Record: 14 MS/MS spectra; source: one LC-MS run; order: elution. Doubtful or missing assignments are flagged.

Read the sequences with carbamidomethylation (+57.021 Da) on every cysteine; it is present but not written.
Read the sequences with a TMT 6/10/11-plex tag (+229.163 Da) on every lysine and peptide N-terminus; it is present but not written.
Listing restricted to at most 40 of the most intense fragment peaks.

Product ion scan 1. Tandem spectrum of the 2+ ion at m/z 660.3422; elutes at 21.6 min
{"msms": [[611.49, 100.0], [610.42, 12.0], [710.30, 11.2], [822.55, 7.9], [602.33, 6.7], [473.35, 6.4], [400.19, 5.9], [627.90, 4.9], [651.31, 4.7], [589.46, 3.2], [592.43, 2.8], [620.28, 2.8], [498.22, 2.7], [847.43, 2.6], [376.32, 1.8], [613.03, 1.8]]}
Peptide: TS[Phospho]PDHPK
Chance of being right: 90%
Next best: T[Phospho]SPDHPK - 10%
These differ only in where the modification sits.
Mods: phosphorylation on S2
Error: +0.8 ppm
Marked peaks, assuming the first: 376.32 -> y1; 473.35 -> y2; 610.42 -> y3; 822.55 -> y5; 498.22 -> b2; 710.30 -> b4; 847.43 -> b5; 592.43 -> y3-H2O; 400.19 -> b2-H3PO4; 611.49 -> p-H3PO4²⁺; 651.31 -> p-H2O²⁺

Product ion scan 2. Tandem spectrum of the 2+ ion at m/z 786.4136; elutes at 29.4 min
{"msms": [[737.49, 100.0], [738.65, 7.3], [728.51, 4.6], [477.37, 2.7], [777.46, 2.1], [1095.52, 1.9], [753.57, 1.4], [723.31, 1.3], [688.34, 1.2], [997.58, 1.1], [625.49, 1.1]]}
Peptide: RAVS[Phospho]EQDTK
Chance of being right: 90%
Next best: none close
Mods: phosphorylation on S4
Error: +0.3 ppm
Marked peaks: 477.37 -> y2; 723.31 -> b4; 1095.52 -> b7; 625.49 -> b4-H3PO4; 997.58 -> b7-H3PO4; 737.49 -> p-H3PO4²⁺; 777.46 -> p-H2O²⁺

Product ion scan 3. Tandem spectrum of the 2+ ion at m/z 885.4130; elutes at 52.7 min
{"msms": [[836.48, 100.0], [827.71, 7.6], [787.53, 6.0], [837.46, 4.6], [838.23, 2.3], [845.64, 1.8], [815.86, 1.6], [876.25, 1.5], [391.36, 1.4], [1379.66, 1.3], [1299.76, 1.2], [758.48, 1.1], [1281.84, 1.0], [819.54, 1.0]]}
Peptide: EYS[Phospho]KSMDESR
Chance of being right: 25%
Next best: EYSKS[Phospho]MDESR - 25%; anything else - 50%
These differ only in where the modification sits.
Marked peaks, assuming the first: 1379.66 -> b7; 1281.84 -> b7-H3PO4; 836.48 -> p-H3PO4²⁺

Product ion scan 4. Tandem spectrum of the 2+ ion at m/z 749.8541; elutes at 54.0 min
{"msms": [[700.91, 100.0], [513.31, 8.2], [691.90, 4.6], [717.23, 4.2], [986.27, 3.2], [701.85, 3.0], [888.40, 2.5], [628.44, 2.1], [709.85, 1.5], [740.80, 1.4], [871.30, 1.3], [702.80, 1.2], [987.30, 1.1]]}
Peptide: EVS[Phospho]MDDHK
Chance of being right: 90%
Next best: none close
Mods: phosphorylation on S3
Error: -0.3 ppm
Marked peaks: 513.31 -> y2; 628.44 -> y3; 871.30 -> b5; 986.27 -> b6; 888.40 -> b6-H3PO4; 700.91 -> p-H3PO4²⁺; 987.30 -> b6 isotope

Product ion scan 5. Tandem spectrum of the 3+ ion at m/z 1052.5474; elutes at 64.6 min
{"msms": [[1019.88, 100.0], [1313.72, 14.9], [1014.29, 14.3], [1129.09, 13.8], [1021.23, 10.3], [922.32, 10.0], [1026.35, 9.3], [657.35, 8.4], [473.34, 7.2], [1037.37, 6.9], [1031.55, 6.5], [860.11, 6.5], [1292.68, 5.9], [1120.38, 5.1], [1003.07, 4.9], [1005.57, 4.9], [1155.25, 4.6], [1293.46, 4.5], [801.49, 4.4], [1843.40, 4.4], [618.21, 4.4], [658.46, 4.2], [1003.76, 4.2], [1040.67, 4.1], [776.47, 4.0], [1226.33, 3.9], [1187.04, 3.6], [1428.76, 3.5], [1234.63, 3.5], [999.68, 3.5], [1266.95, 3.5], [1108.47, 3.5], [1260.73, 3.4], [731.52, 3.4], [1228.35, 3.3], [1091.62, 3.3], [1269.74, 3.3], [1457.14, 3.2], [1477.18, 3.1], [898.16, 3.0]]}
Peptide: ATTDNS[Phospho]PSSKAEDGPAKEEPK
Chance of being right: 85%
Next best: anything else - 15%
Mods: phosphorylation on S6
Error: -0.1 ppm
Marked peaks: 473.34 -> y2; 731.52 -> y4; 1313.72 -> y8; 657.35 -> y8²⁺; 1428.76 -> y9; 1037.37 -> y13²⁺; 1129.09 -> y15²⁺; 1269.74 -> y17²⁺; 618.21 -> b4; 922.32 -> b13²⁺; 1260.73 -> y17-H2O²⁺; 801.49 -> b6-H3PO4; 1026.35 -> b16-NH3²⁺; 1019.88 -> p-H3PO4³⁺

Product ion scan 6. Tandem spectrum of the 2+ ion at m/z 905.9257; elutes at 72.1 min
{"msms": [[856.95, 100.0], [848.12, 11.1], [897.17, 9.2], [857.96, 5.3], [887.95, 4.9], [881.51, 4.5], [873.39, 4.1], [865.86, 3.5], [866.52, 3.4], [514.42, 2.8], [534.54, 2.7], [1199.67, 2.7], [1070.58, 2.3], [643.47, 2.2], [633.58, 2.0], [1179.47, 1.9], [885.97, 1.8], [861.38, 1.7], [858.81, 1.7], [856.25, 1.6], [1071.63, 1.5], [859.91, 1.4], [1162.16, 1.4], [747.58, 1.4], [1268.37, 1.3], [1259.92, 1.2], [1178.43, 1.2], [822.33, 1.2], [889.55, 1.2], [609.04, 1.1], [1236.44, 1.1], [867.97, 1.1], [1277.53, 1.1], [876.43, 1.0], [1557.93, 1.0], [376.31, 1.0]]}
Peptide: SQS[Phospho]EYCNVGTK
Chance of being right: 85%
Next best: S[Phospho]QSEYCNVGTK - 10%
These differ only in where the modification sits.
Mods: phosphorylation on S3
Error: -0.3 ppm
Marked peaks, assuming the first: 534.54 -> y3; 1070.58 -> y7; 1199.67 -> y8; 514.42 -> b3-H3PO4; 643.47 -> b4-H3PO4; 856.95 -> p-H3PO4²⁺; 897.17 -> p-H2O²⁺; 1071.63 -> y7 isotope

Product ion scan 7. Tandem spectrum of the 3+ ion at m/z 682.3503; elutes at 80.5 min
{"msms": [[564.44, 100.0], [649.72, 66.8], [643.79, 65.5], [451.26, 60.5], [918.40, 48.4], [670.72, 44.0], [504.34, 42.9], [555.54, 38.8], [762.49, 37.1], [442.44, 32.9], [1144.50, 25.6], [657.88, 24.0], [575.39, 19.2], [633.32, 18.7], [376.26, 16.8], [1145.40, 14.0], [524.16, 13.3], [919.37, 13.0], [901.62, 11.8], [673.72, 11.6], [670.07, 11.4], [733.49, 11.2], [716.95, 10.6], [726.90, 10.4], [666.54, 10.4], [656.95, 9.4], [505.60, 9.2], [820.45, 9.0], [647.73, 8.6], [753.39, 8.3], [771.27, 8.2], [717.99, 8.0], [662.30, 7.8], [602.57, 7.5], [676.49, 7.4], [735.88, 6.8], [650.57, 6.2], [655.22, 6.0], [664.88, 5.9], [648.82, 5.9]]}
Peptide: TPS[Phospho]PPEPEPAGTAQK
Chance of being right: 90%
Next best: T[Phospho]PSPPEPEPAGTAQK - 10%
These differ only in where the modification sits.
Mods: phosphorylation on S3
Error: +0.3 ppm
Marked peaks, assuming the first: 376.26 -> y1; 504.34 -> y2; 575.39 -> y3; 733.49 -> y5; 901.62 -> y7; 451.26 -> y7²⁺; 564.44 -> y9²⁺; 918.40 -> b6; 1144.50 -> b8; 656.95 -> b10²⁺; 735.88 -> b12²⁺; 442.44 -> y7-H2O²⁺; 716.95 -> y12-H2O²⁺; 820.45 -> b6-H3PO4; 647.73 -> b10-H2O²⁺; 726.90 -> b12-H2O²⁺; 762.49 -> b13-H2O²⁺; 771.27 -> b13²⁺ or b5-H2O; 649.72 -> p-H3PO4³⁺; 919.37 -> b6 isotope; 1145.40 -> b8 isotope

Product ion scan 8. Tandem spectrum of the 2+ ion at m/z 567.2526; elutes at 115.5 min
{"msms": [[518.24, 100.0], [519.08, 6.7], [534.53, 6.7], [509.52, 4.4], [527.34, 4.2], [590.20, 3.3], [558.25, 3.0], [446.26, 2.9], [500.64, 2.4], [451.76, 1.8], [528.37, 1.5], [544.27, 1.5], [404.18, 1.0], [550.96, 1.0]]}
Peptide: M[Oxidation]S[Phospho]RSGDR
Chance of being right: 45%
Next best: M[Oxidation]SRS[Phospho]GDR - 15%; anything else - 40%
These differ only in where the modification sits.
Marked peaks, assuming the first: 590.20 -> y5; 446.26 -> b2-H3PO4; 518.24 -> p-H3PO4²⁺; 558.25 -> p-H2O²⁺

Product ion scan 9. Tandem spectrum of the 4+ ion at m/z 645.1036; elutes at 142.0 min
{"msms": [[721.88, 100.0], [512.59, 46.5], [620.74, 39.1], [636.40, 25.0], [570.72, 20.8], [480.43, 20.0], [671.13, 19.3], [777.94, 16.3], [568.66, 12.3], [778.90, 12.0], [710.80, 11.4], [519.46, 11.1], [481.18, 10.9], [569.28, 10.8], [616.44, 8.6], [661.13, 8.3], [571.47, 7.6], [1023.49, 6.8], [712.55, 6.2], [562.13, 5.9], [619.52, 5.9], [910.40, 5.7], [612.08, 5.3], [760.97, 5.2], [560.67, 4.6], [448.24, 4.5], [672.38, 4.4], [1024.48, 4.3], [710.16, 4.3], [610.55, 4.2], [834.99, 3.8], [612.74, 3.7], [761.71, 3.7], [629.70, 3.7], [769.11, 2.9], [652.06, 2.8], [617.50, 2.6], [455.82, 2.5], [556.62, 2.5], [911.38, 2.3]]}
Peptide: GIS[Phospho]QTNLITTVT[Phospho]PEKK
Chance of being right: 55%
Next best: GISQT[Phospho]NLITTVT[Phospho]PEKK - 25%; anything else - 20%
These differ only in where the modification sits.
Marked peaks, assuming the first: 480.43 -> y4²⁺; 721.88 -> y8²⁺; 777.94 -> y9²⁺; 910.40 -> b6; 1023.49 -> b7; 512.59 -> b7²⁺; 568.66 -> b8²⁺; 619.52 -> b9²⁺; 672.38 -> y8-H3PO4²⁺; 661.13 -> b10-H2O²⁺; 760.97 -> b12-H3PO4²⁺; 570.72 -> b9-H3PO4²⁺ or y5²⁺; 620.74 -> p-H3PO4⁴⁺; 911.38 -> b6 isotope; 1024.48 -> b7 isotope

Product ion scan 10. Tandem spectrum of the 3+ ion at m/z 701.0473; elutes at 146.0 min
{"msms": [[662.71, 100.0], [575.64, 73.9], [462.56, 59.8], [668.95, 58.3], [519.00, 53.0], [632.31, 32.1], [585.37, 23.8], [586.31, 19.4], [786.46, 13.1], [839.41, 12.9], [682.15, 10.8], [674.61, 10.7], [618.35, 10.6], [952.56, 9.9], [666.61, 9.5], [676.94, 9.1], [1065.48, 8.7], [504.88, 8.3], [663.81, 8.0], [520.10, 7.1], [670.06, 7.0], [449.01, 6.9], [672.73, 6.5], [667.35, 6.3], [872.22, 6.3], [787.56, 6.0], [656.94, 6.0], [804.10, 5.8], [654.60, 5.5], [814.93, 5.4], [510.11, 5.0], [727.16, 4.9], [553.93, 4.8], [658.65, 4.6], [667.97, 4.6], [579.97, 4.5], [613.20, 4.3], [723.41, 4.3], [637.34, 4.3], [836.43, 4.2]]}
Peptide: LVSQEHLLLSS[Phospho]PEALR
Chance of being right: 75%
Next best: LVSQEHLLLS[Phospho]SPEALR - 25%
These differ only in where the modification sits.
Marked peaks, assuming the first: 585.37 -> y5; 839.41 -> y7; 952.56 -> y8; 1065.48 -> y9; 786.46 -> b5; 462.56 -> b6²⁺; 519.00 -> b7²⁺; 575.64 -> b8²⁺; 632.31 -> b9²⁺; 872.22 -> b13²⁺; 666.61 -> b10-H2O²⁺; 787.56 -> b5 isotope

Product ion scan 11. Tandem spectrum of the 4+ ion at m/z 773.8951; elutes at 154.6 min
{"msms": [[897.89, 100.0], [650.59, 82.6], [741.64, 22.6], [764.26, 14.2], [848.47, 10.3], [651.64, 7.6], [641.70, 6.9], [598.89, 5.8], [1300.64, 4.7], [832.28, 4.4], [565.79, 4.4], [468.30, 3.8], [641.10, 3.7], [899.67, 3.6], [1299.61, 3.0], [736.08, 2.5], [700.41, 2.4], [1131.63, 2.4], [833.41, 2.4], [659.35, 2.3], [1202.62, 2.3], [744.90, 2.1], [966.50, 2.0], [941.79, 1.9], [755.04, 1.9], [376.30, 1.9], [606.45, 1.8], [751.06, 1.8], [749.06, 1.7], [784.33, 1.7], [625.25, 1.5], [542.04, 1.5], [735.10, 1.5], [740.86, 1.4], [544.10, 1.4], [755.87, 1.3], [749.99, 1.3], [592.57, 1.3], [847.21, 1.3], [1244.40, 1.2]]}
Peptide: LTRES[Phospho]GTDFPIPAVPPGTDPETEK
Chance of being right: 40%
Next best: LTRESGT[Phospho]DFPIPAVPPGTDPETEK - 35%; LT[Phospho]RESGTDFPIPAVPPGTDPETEK - 15%
These differ only in where the modification sits.
Marked peaks, assuming the first: 832.28 -> y5; 1202.62 -> y9; 650.59 -> y10²⁺; 764.26 -> b11²⁺; 897.89 -> b14²⁺; 833.41 -> y5 isotope

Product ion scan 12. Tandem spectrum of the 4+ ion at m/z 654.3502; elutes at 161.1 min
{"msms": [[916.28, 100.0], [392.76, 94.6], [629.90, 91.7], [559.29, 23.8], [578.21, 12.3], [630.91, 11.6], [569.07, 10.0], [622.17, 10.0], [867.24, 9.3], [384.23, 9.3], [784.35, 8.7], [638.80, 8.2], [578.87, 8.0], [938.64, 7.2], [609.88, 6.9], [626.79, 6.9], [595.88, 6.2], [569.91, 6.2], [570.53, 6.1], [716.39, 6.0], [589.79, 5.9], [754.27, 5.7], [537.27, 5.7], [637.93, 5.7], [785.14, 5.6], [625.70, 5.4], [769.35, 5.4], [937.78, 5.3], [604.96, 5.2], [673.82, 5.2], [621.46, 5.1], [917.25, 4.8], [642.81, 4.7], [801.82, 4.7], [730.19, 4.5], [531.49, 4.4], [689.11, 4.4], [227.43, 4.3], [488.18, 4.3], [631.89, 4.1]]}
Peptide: IINLGPVHPGPLS[Phospho]PEPQPMGVR
Chance of being right: 90%
Next best: none close
Mods: phosphorylation on S13
Error: +0.4 ppm
Marked peaks: 559.29 -> y5; 784.35 -> y7; 392.76 -> y7²⁺; 570.53 -> b3; 537.27 -> b8²⁺; 916.28 -> b15²⁺; 673.82 -> y13-H3PO4²⁺; 638.80 -> y18-H2O³⁺; 754.27 -> b13-H3PO4²⁺; 867.24 -> b15-H3PO4²⁺; 629.90 -> p-H3PO4⁴⁺

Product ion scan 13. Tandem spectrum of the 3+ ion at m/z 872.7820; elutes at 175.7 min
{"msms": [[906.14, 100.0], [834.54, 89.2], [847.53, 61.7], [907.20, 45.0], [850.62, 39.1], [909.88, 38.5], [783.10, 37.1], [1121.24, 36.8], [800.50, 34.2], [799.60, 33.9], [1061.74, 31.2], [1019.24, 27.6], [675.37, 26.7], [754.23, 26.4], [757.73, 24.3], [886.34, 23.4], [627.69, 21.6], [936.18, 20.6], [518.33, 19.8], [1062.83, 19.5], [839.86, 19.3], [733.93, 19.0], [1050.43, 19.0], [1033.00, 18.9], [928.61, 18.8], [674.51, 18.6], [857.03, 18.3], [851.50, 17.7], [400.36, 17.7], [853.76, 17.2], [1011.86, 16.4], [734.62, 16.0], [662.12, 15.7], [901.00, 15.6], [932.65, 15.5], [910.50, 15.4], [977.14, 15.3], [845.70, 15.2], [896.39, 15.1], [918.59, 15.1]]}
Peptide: TLVLSSS[Phospho]PTS[Phospho]PTQEPLAAAK
Chance of being right: 40%
Next best: TLVLS[Phospho]SSPTS[Phospho]PTQEPLAAAK - 10%; TLVLSS[Phospho]SPTS[Phospho]PTQEPLAAAK - 5%; TLVLS[Phospho]SS[Phospho]PTSPTQEPLAAAK - 5%; anything else - 40%
These differ only in where the modification sits.
Marked peaks, assuming the first: 518.33 -> y3; 799.60 -> y6; 400.36 -> y6²⁺; 928.61 -> y7; 909.88 -> b14²⁺; 1050.43 -> b17²⁺; 1121.24 -> b19²⁺; 910.50 -> y7-H2O

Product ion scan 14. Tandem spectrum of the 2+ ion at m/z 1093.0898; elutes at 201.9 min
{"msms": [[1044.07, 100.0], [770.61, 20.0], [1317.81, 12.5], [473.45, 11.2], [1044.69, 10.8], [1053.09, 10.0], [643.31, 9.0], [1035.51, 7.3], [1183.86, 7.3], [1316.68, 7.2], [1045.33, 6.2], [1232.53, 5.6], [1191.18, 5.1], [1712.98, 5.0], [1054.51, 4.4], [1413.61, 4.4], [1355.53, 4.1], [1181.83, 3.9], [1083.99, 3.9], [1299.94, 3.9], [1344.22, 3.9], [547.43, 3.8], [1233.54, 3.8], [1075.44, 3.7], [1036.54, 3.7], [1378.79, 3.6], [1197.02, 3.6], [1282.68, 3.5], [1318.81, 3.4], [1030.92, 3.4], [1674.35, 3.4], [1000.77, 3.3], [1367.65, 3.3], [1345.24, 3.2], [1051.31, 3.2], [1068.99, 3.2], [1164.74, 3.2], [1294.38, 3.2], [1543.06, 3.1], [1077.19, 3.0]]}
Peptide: IGFGPS[Phospho]PFSLTEGLPK
Chance of being right: 90%
Next best: none close
Mods: phosphorylation on S6
Error: +0.6 ppm
Marked peaks: 473.45 -> y2; 643.31 -> y4; 1317.81 -> y10; 547.43 -> b3; 1413.61 -> b11; 1712.98 -> b14; 1299.94 -> y10-H2O; 770.61 -> b6-H3PO4; 1044.07 -> p-H3PO4²⁺; 1318.81 -> y10 isotope

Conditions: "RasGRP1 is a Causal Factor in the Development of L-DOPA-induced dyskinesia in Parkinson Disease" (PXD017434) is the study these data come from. The sample is from Mus musculus. The study asks how striatal RasGRP1 contributes to L-DOPA-induced dyskinesia in a 6-hydroxydopamine lesioned mouse model of Parkinson disease. Striatum from wild type and RasGRP1 knockout mice treated with L-DOPA was analysed by TMT-labelled phosphoproteomics, with both genotypes multiplexed in each plex. The sample: material: striatum; treatment: L-DOPA; extract: phosphopeptide enrichment (Fe-NTA). Digestion: trypsin. Spectra were acquired by CID fragmentation; the instrument was Orbitrap Fusion. Fragment m/z values are accurate only to about 0.5.